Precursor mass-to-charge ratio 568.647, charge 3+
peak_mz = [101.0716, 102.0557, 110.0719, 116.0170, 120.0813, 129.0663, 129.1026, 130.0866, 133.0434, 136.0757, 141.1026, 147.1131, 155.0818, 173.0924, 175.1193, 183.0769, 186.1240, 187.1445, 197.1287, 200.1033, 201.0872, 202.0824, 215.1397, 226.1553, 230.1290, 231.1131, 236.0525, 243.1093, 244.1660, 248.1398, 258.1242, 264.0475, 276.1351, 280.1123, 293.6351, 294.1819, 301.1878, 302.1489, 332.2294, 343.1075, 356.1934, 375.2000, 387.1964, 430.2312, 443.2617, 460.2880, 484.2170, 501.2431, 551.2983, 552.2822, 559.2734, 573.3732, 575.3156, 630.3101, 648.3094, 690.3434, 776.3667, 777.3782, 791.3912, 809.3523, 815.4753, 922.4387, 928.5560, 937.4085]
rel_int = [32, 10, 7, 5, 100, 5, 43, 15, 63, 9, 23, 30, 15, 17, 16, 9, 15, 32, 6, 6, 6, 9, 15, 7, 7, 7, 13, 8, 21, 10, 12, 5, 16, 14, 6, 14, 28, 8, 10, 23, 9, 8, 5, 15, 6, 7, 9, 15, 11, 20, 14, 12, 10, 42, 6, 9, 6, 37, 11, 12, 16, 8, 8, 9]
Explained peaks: 147.1131 (y1) | 332.2294 (y3) | 460.2880 (y4) | 573.3732 (y5) | 815.4753 (y7) | 928.5560 (y8) | 186.1240 (b1) | 387.1964 (b3) | 501.2431 (b4) | 648.3094 (b5) | 776.3667 (b6) | 129.1026 (y1-H2O) | 130.0866 (y1-NH3) | 443.2617 (y4-NH3) | 484.2170 (b4-NH3) | 356.1934 (internal-QLN) | 101.0716 (immonium Q) | 120.0813 (immonium F)
Candidate peptides:
- [Carbamidomethyl]-KNSNFQLNQLQGKK, possible
- K[Carbamidomethyl]NSNFQLNQLQGKK, unlikely
Neutral mass: 1702.919 Da

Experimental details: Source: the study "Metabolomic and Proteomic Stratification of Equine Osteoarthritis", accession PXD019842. This sample is of Equus caballus origin. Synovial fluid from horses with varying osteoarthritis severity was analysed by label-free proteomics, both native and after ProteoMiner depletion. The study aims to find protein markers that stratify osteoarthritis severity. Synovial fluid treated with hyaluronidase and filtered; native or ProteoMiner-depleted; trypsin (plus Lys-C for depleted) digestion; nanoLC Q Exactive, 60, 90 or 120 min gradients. The sample: material: synovial fluid; extract: native (no depletion). Cleavage enzyme: trypsin. The data come from Q Exactive.